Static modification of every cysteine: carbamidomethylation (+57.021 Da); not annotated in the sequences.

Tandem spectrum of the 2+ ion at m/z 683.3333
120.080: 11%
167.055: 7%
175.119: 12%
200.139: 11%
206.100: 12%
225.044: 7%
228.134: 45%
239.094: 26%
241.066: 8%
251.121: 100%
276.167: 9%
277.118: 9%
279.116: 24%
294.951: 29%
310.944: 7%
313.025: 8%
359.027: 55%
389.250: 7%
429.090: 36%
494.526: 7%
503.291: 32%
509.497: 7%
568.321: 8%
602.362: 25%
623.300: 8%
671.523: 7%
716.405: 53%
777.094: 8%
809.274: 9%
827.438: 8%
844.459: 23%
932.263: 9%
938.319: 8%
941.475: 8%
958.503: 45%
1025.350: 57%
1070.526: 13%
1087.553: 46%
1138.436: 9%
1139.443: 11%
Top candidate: MFENQNVNLTR
Confidence: 99%
Modified residues: none
From protein: Gamma-tubulin complex component 4 (TUBGCP4, Q9UGJ1)
Neutral mass: 1364.652 Da
Order taken from the database: M1-F2
Identified fragments: immonium F at 120.080 | y1 at 175.119 | int(NL-CO) at 200.139 | int(NL) at 228.134 | a2 at 251.121 | y2 at 276.167 | int(FE) at 277.118 | b2 at 279.116 | y3 at 389.250 | y4 at 503.291 | y5 at 602.362 | y6 at 716.405 | y7-NH3 at 827.438 | y7 at 844.459 | y8-NH3 at 941.475 | y8 at 958.503 | y9-NH3 at 1070.526 | y9 at 1087.553

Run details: Sample from Homo sapiens. Peptide fragmentation: HCD.